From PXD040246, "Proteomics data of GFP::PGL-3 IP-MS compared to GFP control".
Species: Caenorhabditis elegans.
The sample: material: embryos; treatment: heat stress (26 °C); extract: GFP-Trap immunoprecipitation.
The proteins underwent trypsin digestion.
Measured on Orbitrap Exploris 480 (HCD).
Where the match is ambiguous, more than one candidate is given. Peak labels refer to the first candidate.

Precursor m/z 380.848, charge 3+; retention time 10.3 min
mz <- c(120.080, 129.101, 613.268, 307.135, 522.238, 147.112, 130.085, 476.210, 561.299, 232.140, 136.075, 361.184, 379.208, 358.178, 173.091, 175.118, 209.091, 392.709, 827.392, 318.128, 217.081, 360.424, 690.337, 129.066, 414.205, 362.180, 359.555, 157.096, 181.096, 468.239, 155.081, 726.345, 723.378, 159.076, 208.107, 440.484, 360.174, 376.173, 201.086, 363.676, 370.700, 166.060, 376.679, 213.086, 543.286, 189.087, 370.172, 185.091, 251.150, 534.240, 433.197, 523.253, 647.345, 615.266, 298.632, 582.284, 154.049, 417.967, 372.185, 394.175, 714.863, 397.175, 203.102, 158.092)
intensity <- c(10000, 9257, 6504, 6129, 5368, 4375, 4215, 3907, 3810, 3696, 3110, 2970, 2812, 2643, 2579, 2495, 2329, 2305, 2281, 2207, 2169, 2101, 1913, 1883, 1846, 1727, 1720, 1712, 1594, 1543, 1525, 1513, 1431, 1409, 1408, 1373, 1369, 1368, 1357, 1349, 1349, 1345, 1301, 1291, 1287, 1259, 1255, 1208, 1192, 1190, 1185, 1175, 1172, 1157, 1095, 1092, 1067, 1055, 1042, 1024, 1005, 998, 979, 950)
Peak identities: 175.118 (y1 +R), 232.140 (y2 +G), 361.184 (y3 +E), 181.096 (y3++), 476.210 (y4 +D), 613.268 (y5 +H), 307.135 (y5++), 726.345 (y6 +I), 363.676 (y6++), 827.392 (y7 +T), 414.205 (y7++), 522.238 (y9++ +SE), 185.091 (b2 +PS), 158.092 (y1-NH3), 397.175 (b4-H2O), 157.096 (a2), 318.128 (internal SET)
Interpretation: PSETIHDEGR (99%)
Mods: none; Calculated monoisotopic mass: 1139.5207 Da; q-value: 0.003; Protein: Bromo domain-containing protein (pbrm-1, G5EEY5); Location: 1246-1255; Precursor neutral mass: 1139.522 Da